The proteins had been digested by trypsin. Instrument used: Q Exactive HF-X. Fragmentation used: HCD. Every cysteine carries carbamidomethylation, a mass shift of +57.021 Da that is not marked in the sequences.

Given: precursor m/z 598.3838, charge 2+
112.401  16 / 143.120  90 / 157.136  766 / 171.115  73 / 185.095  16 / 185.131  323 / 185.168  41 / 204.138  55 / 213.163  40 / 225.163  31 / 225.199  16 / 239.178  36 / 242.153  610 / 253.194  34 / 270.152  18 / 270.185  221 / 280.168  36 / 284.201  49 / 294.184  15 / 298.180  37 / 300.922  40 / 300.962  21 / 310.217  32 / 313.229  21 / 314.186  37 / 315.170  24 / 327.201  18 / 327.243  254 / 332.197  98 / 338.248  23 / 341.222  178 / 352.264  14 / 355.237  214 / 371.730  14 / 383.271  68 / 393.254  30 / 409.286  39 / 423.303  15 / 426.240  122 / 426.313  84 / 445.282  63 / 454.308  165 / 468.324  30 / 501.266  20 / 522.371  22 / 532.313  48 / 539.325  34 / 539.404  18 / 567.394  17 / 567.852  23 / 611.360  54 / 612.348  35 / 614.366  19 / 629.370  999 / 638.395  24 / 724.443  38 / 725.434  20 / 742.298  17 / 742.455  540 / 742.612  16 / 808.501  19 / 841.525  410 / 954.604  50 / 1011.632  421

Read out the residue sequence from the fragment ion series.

The precursor has m/z 598.3838 and charge 2+, which gives a neutral mass of 1194.753 Da.

The y-ion series, read from the C-terminus, with a start of 19.018 (water plus a proton):
y2 204.138: +185.120 = possibly G + K (order not shown)
y3 332.197: +128.059 = Q
y4 445.282: +113.085 = L/I
y5 532.313: +87.031 = S
y6 629.370: +97.057 = P
y7 742.455: +113.085 = L/I
y8 841.525: +99.070 = V
y9 954.604: +113.079 = L/I
y10 1011.632: +57.028 = G
Gap between the last y ion and the whole peptide (MH+): 184.13 = possibly A + L/I (order not shown)

b series (read from the N-terminus; start 1.007, a proton):
b2 185.131: +184.124 = possibly A + L/I (order not shown)
b3 242.153: +57.022 = G
b4 355.237: +113.084 = L/I
b5 454.308: +99.071 = V
b6 567.394: +113.086 = L/I

So far the sequence reads <gap 184.124>GLVLPSLQ<gap 185.120>, with masses in place of the unread parts. Mass does not tell L from I, so L stands for either.

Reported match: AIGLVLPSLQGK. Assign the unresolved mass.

- AI: calculated 184.121, observed 184.124
- GK: calculated 185.116, observed 185.120
Its calculated mass is 1194.734 Da, and the precursor gives 1194.753.

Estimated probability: 0.99
Fragment ions:
143.120 → internal-IG-CO
157.136 → a_2
171.115 → internal-IG
185.095 → internal-PS
185.131 → b_2
185.168 → internal-LV-CO
204.138 → y_2
213.163 → internal-LV
242.153 → b_3
270.185 → internal-GLV
280.168 → internal-LPS-H2O
284.201 → internal-IGL
298.180 → internal-LPS
310.217 → internal-VLP
314.186 → y_3-H2O
315.170 → y_3-NH3
327.243 → a_4
332.197 → y_3
355.237 → b_4
371.730 → y_7++
383.271 → internal-IGLV
423.303 → internal-LVLP
426.240 → internal-PSLQ
426.313 → a_5
445.282 → y_4
454.308 → b_5
532.313 → y_5
567.394 → b_6
611.360 → y_6-H2O
612.348 → y_6-NH3
629.370 → y_6
724.443 → y_7-H2O
725.434 → y_7-NH3
742.455 → y_7
841.525 → y_8
954.604 → y_9
1011.632 → y_10